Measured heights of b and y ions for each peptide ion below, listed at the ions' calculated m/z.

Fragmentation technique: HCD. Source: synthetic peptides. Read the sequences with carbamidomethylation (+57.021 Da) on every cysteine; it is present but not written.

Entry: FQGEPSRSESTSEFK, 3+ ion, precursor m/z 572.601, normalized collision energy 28
147.113|3 y1,
276.134|17 b2,
294.181|7 y2,
333.156|2 b3,
462.198|1 b4,
627.802|27 y11²⁺,
692.323|4 y12²⁺,
698.336|2 y6,
720.834|100 y13²⁺,
784.863|11 y14²⁺

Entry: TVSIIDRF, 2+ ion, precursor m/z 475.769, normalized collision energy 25
166.086|4 y1,
201.123|29 b2,
288.155|5 b3,
322.187|3 y2,
437.214|4 y3,
550.298|19 y4,
663.382|8 y5,
750.414|100 y6,
785.452|1 b7

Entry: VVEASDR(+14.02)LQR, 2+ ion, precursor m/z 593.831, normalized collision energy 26
175.119|55 y1,
199.144|38 b2,
303.178|6 y2,
328.187|23 b3,
416.262|9 y3,
430.241|100 y7²⁺,
486.256|6 b5,
544.296|6 y9²⁺,
586.378|47 y4,
601.283|34 b6,
771.400|21 b7,
1012.542|74 b9

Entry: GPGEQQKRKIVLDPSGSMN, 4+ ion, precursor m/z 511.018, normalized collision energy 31
133.061|99 y1,
155.081|6 b2,
212.103|6 b3,
264.101|5 y2,
341.146|5 b4,
483.944|9 b13³⁺,
505.281|5 b9²⁺,
516.295|9 b14³⁺,
545.306|18 b15³⁺,
564.313|33 b16³⁺,
593.323|65 b17³⁺,
611.357|7 b11²⁺,
667.899|15 b12²⁺,
725.412|76 b13²⁺,
817.455|13 b15²⁺,
845.965|47 b16²⁺,
881.459|28 b8,
889.481|100 b17²⁺,
1449.817|2 b13

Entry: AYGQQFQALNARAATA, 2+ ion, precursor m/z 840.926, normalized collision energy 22
235.108|12 b2,
262.140|49 y3,
333.177|15 y4,
420.188|20 b4,
548.246|29 b5,
560.315|26 y6,
674.358|77 y7,
674.841|36 b12²⁺,
710.360|100 b13²⁺,
723.876|31 y14²⁺,
796.402|90 b15²⁺,
805.408|18 y15²⁺,
858.479|60 y9,
894.410|27 b8,
986.538|57 y10,
1007.495|25 b9,
1133.606|46 y11,
1261.665|38 y12,
1419.713|32 b13

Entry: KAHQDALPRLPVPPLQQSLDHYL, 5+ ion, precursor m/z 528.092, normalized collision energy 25
132.102|8 y1,
326.164|1 b6²⁺,
374.187|3 y6²⁺,
377.552|2 b10³⁺,
382.706|5 b7²⁺,
409.903|4 b11³⁺,
432.224|3 y3,
438.217|4 y7²⁺,
442.926|74 b12³⁺,
475.277|33 b13³⁺,
502.246|4 y8²⁺,
507.628|12 b14³⁺,
545.323|6 b15³⁺,
547.251|8 y4,
565.825|6 b10²⁺,
588.009|3 b16³⁺,
630.695|1 b17³⁺,
659.706|1 b18³⁺,
660.335|11 y5,
663.886|100 b12²⁺,
697.401|2 b19³⁺,
712.412|6 b13²⁺,
747.367|25 y6,
764.405|1 b7,
817.480|8 b15²⁺,
875.426|14 y7,
1003.484|2 y8

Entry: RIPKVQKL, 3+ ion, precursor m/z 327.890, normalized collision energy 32
132.102|13 y1,
260.197|29 y2,
270.192|100 b2,
297.708|11 b5²⁺,
367.245|6 b3,
388.255|5 y3,
487.324|4 y4,
495.340|28 b4,
594.409|8 b5,
722.467|6 b6

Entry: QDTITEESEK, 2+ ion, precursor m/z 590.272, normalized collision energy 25
147.113|8 y1,
244.093|13 b2,
276.155|2 y2,
345.140|6 b3,
363.187|9 y3,
418.206|3 y7²⁺,
468.730|1 y8²⁺,
492.230|14 y4,
621.273|25 y5,
722.320|100 y6,
835.404|19 y7,
936.452|26 y8,
1051.479|9 y9

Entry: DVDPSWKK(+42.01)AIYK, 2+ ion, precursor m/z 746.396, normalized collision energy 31
147.113|10 y1,
215.103|14 b2,
310.176|19 y2,
330.130|7 b3,
423.260|2 y3,
427.182|1 b4,
489.792|4 y7²⁺,
494.297|5 y4,
499.751|1 b8²⁺,
514.214|1 b5,
533.308|7 y8²⁺,
535.269|1 b9²⁺,
581.835|100 y9²⁺,
639.348|13 y10²⁺,
664.403|11 y5,
688.882|3 y11²⁺,
700.294|2 b6,
792.498|10 y6,
978.577|8 y7,
998.494|2 b8,
1065.609|8 y8,
1069.531|5 b9,
1162.662|17 y9,
1182.615|3 b10,
1277.689|5 y10

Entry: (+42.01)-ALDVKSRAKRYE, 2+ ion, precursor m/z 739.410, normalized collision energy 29
227.139|6 b2,
342.166|13 b3,
441.234|2 b4,
455.249|2 y7²⁺,
467.225|2 y3,
519.296|3 y8²⁺,
568.830|100 y9²⁺,
569.329|35 b5,
584.352|21 b10²⁺,
595.320|4 y4,
626.344|7 y10²⁺,
665.883|12 b11²⁺,
666.357|13 y5,
812.462|2 b7,
883.500|2 b8,
1011.595|4 b9